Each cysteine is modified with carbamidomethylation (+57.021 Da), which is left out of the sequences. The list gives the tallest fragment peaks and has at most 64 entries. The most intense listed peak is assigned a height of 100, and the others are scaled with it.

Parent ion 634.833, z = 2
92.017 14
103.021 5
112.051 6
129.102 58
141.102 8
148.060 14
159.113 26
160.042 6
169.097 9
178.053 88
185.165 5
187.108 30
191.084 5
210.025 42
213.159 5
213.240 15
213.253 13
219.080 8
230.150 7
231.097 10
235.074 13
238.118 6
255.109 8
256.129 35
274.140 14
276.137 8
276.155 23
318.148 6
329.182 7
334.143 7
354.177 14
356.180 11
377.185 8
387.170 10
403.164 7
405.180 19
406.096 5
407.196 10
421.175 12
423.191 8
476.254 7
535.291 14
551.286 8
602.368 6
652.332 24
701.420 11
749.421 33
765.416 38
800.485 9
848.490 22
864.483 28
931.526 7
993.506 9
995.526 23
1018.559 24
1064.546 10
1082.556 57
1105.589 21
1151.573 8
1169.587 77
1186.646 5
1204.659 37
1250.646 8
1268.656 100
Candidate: VSSMVLTKM[Oxidation]KE (confidence 0.99)
Explained intensity: 55% | Taxon: Homo sapiens | Measured neutral mass: 1267.651 Da
Annotation: y1 (148.060); a2 (159.113); b2-H2O (169.097); b2 (187.108); b3-H2O (256.129); b3 (274.140); y2 (276.155); internal SMV (318.148); a4 (377.185); b4-H2O (387.170); b4 (405.180); y3 (423.191); y4 (551.286); y5 (652.332); y6-CH4SO (701.420); y6 (765.416); y7-CH4SO (800.485); y7 (864.483); y8-CH4SO (931.526); b9 (993.506); y8 (995.526); y9-CH4SO (1018.559); y9-H2O (1064.546); y9 (1082.556); y10-CH4SO (1105.589); y10-H2O (1151.573); y10 (1169.587); prec (1268.656)

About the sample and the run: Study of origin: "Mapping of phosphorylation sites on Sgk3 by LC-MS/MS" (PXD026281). Sample species: Homo sapiens. Enzyme: Glu-C. Data acquired on Q Exactive. Charge deconvolution was applied to those fragments whose charge was readable.